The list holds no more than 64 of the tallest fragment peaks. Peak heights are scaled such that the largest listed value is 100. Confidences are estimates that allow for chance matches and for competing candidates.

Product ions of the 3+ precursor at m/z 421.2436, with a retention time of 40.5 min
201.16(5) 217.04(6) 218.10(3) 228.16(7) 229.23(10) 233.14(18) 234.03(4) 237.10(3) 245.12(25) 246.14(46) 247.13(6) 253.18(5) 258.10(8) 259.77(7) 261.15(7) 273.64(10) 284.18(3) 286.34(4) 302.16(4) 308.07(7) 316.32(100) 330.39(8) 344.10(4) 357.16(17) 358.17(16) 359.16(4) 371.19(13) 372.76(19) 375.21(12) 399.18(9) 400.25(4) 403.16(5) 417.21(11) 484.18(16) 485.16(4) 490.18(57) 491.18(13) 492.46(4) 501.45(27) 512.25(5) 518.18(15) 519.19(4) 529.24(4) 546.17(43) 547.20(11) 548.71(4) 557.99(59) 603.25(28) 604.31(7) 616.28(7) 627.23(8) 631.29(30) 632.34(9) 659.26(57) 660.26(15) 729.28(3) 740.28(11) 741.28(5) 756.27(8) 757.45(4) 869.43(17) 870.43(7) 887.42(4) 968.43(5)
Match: FLREIIDEVK (0.99)
Calculated mass: 1260.7078 Da | Mass error: +0.9 ppm | Matched intensity: 54% | Cleavages seen: 8 of 9 | From protein: NADPH dehydrogenase (namA, P54550) | Residues: 196-205 | Precursor neutral mass: 1260.709 Da
Fragment ions:
| m/z | ion |
|---|---|
| 246.14 | y_2 |
| 375.21 | y_3 |
| 490.18 | y_4 |
| 603.25 | y_5 |
| 302.16 | y_5²⁺ |
| 501.45 | y_8²⁺ |
| 557.99 | y_9²⁺ |
| 261.15 | b_2 |
| 417.21 | b_3 |
| 546.17 | b_4 |
| 273.64 | b_4²⁺ |
| 659.26 | b_5 |
| 887.42 | b_7 |
| 228.16 | y_2-H2O |
| 357.16 | y_3-H2O |
| 399.18 | b_3-H2O |
| 529.24 | b_4-NH3 |
| 869.43 | b_7-H2O |
| 233.14 | a_2 |
| 491.18 | y_4 13C |
| 547.20 | b_4 13C |
| 604.31 | y_5 13C |
| 660.26 | b_5 13C |

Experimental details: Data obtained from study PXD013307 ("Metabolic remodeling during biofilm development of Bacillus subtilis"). In terms of species, the sample is from Bacillus subtilis subsp. subtilis NCIB 3610 = ATCC 6051 = DSM 10. Recorded for this sample: strain: NCIB 3610; material: pellicle biofilm cells; time: 28 h. Proteins were digested with trypsin. Precursor fragmentation: HCD. Expect fragment mass errors of up to 0.5 m/z.